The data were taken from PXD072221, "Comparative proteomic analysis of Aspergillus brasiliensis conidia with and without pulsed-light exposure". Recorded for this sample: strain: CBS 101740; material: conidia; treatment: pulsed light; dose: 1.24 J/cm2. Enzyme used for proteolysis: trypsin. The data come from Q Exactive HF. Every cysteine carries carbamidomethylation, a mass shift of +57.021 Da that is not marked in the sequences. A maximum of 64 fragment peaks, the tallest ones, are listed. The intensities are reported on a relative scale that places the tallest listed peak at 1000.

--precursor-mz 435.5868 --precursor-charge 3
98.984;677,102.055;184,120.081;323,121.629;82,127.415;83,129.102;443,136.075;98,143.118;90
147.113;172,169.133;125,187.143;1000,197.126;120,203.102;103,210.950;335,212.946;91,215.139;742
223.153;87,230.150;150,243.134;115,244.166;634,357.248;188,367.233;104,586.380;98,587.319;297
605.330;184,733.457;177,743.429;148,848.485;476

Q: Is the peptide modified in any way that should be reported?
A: No, nothing to report.

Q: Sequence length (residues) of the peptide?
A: It contains 11 residues.

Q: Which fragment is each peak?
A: y1 147.113 | y2 244.166 | y3 357.248 | y6 733.457 | y6++ 367.233 | y7 848.485 | b2 243.134 | y1-H2O 129.102 | a2 215.139 | int(TK) 230.150 | immonium E 102.055 | immonium F 120.081

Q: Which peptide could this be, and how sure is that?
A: LETLDFTKLPK (confident)

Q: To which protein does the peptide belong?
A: Alcohol dehydrogenase-like N-terminal domain-containing protein (ASPBRDRAFT_45633, A0A1L9UCB3), residues 274 to 284.

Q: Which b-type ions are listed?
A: b2.

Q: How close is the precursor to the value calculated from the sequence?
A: Calc. m/z 435.5869, error -0.1 ppm.